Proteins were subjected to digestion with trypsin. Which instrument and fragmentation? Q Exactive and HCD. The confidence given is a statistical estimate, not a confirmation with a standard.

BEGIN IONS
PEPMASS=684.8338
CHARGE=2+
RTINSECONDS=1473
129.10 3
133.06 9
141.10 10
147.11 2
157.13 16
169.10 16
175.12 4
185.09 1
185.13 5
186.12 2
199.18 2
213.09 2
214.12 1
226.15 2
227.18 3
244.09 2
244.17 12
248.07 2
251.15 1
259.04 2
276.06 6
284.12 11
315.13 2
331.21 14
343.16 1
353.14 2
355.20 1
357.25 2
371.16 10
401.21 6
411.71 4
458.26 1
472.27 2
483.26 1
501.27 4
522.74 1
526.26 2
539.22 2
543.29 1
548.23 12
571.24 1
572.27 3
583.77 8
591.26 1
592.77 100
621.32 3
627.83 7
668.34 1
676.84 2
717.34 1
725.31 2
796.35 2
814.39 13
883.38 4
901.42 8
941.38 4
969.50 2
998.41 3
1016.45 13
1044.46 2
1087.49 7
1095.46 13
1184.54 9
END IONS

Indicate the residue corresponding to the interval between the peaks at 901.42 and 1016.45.
gap=115.03; residue=aspartate (D); residue mass=115.03

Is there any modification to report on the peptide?
No modification to report.

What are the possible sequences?
AIPADSPTDQEPK (prob. 99%)

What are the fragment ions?
147.11	y1
244.17	y2
501.27	y4
717.34	y6
814.39	y7
901.42	y8
1016.45	y9
1087.49	y10
1184.54	y11
592.77	y11(2+)
185.13	b2
129.10	y1-H2O
226.15	y2-H2O
355.20	y3-H2O
483.26	y4-H2O
583.77	y11-H2O(2+)
157.13	a2
141.10	PA-CO internal
169.10	PA internal
185.09	SP internal
244.09	DQ internal
284.12	PAD internal
371.16	PADS internal
571.24	PTDQE internal

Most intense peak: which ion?
The ion y11(2+) gives the peak at m/z 592.77; it corresponds to the last 11 residues (PADSPTDQEPK), charge 2+.

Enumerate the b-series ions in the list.
b2.

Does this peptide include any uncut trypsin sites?
None.